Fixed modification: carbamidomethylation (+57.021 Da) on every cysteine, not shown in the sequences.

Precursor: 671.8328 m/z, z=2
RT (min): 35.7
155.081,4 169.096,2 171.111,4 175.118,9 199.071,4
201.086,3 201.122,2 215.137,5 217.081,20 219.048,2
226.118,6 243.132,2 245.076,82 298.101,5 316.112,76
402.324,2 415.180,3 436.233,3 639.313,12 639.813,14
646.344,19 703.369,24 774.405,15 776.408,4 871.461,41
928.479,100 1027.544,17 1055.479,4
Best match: DEAVGPAGPTTATR
Assignment confidence: 0.99
PTMs: none; Molecular formula: C55H91N17O22; Error: -1.0 ppm; Bond coverage: 8 of 13; Neutral mass: 1341.651 Da; Order not shown by the fragments: D1-E2, P9-T13
Fragment ions: 175.118 is y1+; 646.344 is y6+; 703.369 is y7+; 774.405 is y8+; 871.461 is y9+; 436.233 is y9++; 928.479 is y10+; 1027.544 is y11+; 245.076 is b2+; 316.112 is b3+; 415.180 is b4+; 298.101 is b3-H2O+; 217.081 is a2+; 155.081 is int(GP); 169.096 is int(PA); 171.111 is int(AV); 201.086 is int(EA); 226.118 is int(GPA)

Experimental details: Cleaved with trypsin. Recorded with HCD fragmentation (instrument: Q Exactive).